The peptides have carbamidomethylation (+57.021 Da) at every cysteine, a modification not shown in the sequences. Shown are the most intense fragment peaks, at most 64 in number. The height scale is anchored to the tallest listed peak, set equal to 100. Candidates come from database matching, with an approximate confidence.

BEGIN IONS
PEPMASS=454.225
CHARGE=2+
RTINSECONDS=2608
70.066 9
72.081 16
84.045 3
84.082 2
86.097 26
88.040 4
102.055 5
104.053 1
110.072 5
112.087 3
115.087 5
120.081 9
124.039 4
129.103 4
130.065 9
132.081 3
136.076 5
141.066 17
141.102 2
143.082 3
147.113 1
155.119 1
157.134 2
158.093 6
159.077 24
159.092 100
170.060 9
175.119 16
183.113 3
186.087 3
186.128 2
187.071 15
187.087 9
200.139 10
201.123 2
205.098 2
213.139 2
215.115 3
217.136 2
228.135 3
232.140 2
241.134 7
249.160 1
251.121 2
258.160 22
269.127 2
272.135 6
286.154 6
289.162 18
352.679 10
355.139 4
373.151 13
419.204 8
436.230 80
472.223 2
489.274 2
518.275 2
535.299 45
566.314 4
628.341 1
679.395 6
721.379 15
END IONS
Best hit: GEWVFGGR
Confidence: 0.99
Alternative assignments: none in contention
Modified residues: none | Chemical formula: C42H58N12O11 | Theoretical neutral mass: 906.4348 Da | Matched intensity: 71% | Bond coverage: 6 of 7 | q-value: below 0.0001 | From protein: Uncharacterized protein (FRAAL0371, Q0RTQ1) | Residues: 24-31 | Order not fixed by the main ion series: G1-E2
What each peak is: imm(V) = 72.08, imm(E-H2O) = 84.05, imm(E) = 102.06, imm(R-NH3) = 112.09, imm(F) = 120.08, y1-NH3 = 158.09, a2 = 159.08, imm(W) = 159.09, y1 = 175.12, b2 = 187.07, internal FG = 205.10, y2-NH3 = 215.12, y2 = 232.14, internal WV-CO = 258.16, y3-NH3 = 272.14, internal WV = 286.15, y3 = 289.16, y6-NH3^2 = 352.68, b3-H2O = 355.14, b3 = 373.15, y4-NH3 = 419.20, y4 = 436.23, b4 = 472.22, y5-NH3 = 518.28, y5 = 535.30, y6 = 721.38

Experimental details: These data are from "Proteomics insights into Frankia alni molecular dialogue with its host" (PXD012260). Derived from Frankia alni ACN14a. Sample conditions: strain: ACN14a. Protein cleavage by trypsin. Instrument for these spectra: Q Exactive.